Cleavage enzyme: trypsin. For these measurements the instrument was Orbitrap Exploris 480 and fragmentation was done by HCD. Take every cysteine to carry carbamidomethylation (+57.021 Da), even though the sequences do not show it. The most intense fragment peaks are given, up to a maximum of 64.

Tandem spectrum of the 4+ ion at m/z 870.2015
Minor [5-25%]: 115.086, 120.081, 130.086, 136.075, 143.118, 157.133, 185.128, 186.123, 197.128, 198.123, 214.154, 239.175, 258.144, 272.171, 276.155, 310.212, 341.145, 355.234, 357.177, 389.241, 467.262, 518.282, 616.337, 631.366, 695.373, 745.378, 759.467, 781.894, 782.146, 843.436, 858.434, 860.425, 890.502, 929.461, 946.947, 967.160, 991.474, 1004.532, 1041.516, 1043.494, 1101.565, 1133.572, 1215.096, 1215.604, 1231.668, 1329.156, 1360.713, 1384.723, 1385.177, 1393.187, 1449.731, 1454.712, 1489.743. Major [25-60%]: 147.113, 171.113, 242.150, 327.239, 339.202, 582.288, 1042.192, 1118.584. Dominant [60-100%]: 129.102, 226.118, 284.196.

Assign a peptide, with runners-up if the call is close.
LGLAPQIQDLYGKVDFTEEEINNMKIELEK, probability 99%

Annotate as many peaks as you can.
* 120.08 = F immonium
* 129.10 = y1-H2O
* 130.09 = y1-NH3
* 136.08 = Y immonium
* 143.12 = a2
* 147.11 = y1
* 157.13 = internal LA-CO
* 171.11 = b2
* 185.13 = internal LA
* 186.12 = internal GK
* 198.12 = internal PQ-CO
* 214.15 = internal QI-CO
* 226.12 = internal PQ
* 242.15 = internal QI
* 258.14 = y2-H2O
* 276.16 = y2
* 284.20 = b3
* 327.24 = a4
* 339.20 = internal PQI
* 355.23 = b4
* 357.18 = internal IQD
* 389.24 = y3
* 467.26 = internal PQIQ
* 518.28 = y4
* 582.29 = internal PQIQD
* 616.34 = y10²⁺
* 631.37 = y5
* 695.37 = internal PQIQDL
* 745.38 = y12²⁺
* 759.47 = y6
* 860.43 = y14²⁺
* 890.50 = y7
* 991.47 = y16²⁺
* 1004.53 = y8
* 1101.57 = y9-NH3
* 1118.58 = y9
* 1133.57 = y19²⁺
* 1215.10 = y20²⁺
* 1215.60 = y20²⁺ 13C
* 1231.67 = y10
* 1329.16 = y22²⁺
* 1360.71 = y11
* 1393.19 = y23²⁺
* 1449.73 = y24²⁺
* 1489.74 = y12

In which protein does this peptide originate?
Ras GTPase-activating-like protein IQGAP1 (Iqgap1, Q9JKF1), residues 162 to 191 (shared; other genes: 1).

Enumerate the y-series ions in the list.
y1, y2, y3, y4, y5, y6, y7, y8, y9, y10, y11, y12, y14, y16, y19, y20, y22, y23 and y24.

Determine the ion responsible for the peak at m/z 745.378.
m/z 745.378 is labelled y12²⁺, which refers to the last 12 residues (EEINNMKIELEK), charge 2+.